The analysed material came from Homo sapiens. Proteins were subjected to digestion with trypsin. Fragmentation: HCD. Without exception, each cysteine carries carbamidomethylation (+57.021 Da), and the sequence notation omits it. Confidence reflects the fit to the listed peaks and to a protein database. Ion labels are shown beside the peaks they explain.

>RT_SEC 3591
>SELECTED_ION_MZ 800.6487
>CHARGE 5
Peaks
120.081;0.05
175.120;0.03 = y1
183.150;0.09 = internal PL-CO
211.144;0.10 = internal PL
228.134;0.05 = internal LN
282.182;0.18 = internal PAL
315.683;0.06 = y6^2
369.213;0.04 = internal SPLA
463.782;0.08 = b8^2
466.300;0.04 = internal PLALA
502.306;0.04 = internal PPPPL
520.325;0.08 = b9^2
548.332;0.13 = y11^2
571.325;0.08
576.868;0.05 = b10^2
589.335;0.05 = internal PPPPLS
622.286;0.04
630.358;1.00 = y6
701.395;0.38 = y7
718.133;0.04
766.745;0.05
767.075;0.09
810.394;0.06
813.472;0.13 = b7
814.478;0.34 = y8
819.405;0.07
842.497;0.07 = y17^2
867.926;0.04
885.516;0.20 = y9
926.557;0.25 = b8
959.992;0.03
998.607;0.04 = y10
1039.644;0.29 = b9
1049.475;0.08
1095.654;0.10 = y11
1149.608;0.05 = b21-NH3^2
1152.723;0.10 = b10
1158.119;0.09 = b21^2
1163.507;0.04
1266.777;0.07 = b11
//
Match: KIDLETILLLNPALDSAEHPMPPPPLSPLALAPSSAIR picked at isotope +1 0.90
PTMs: none; Chemical formula: C182H301N45O53S; Protein: Kinesin-like protein KIF2B (KIF2B, Q8N4N8); Protein's organism: Homo sapiens; Precursor neutral mass: 3998.207 Da (M+1 peak)